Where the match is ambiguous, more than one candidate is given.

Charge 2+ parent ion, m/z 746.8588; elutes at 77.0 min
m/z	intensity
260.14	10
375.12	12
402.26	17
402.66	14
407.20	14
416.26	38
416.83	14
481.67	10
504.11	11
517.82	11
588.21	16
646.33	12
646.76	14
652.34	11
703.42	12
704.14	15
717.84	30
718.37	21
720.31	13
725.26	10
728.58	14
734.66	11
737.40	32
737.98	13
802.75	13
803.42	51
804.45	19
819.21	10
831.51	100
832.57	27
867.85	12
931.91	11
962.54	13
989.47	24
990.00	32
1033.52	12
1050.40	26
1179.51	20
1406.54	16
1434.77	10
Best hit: SLIESQDEIAEMK
Est. probability: 90%
Close rivals: none found
Modifications: none
Molecular formula: C62H105N15O25S
Explained intensity: 20%
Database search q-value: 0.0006
Fragment annotation: 407.20 -> y3 | 720.31 -> y6 | 1050.40 -> y9 | 1179.51 -> y10 | 646.76 -> y11(2+) | 260.14 -> y2-H2O | 1033.52 -> y9-NH3 | 703.42 -> y12(2+) or y6-NH3 | 737.40 -> parent-H2O(2+)

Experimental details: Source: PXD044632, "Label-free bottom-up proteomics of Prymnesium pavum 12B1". The sample was prepared from Prymnesium parvum. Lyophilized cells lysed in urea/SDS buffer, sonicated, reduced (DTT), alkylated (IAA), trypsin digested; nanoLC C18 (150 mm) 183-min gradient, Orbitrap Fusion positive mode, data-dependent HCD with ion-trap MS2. Sample details: strain: 12B1; material: lyophilized cell pellet; extract: tryptic peptides (urea/SDS lysate). Protease: trypsin. Recorded with CID fragmentation (instrument: Orbitrap Fusion). Fragment m/z values are accurate only to about 0.5.